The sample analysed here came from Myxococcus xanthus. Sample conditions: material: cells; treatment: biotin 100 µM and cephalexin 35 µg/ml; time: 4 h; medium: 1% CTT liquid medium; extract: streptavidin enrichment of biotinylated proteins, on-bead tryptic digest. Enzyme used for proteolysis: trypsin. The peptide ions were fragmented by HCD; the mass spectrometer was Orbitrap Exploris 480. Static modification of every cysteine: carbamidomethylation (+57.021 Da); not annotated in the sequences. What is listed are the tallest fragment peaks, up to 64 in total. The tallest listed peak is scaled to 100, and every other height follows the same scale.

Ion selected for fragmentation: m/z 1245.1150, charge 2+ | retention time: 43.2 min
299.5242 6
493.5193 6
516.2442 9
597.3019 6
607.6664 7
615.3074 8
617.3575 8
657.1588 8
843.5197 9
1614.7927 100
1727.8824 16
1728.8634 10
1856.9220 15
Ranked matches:
* EVGFTVELPDDEAEDLITEVLR: 0.60
Peak identities: 617.36 y5; 843.52 y7; 1614.79 y14; 1727.88 y15; 1856.92 y16; 516.24 b5-18; 615.31 b6-18